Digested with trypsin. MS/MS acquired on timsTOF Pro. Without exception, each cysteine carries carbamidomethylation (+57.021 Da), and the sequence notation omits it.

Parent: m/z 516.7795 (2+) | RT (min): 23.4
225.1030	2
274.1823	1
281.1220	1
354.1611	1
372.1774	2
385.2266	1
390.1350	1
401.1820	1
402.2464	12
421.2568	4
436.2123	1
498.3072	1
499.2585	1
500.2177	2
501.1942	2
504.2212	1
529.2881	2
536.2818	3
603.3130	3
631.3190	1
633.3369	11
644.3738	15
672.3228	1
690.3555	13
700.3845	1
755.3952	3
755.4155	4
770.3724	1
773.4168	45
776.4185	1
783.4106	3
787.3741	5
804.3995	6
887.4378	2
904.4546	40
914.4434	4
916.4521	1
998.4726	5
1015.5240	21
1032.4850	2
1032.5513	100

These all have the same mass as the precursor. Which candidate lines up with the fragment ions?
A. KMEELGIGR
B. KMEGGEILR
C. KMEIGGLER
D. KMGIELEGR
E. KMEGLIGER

KMEELGIGR, candidate A.

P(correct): 99%
Labelled peaks: y4 (402.2464), y6 +EL (644.3738), y7 +E (773.4168), y8 +M (904.4546), b5 (631.3190), y5-NH3 (498.3072), y8-NH3 (887.4378), b4-H2O (500.2177), b7-H2O (783.4106), parent (1032.5513), int EEL (372.1774), int MEE (390.1350)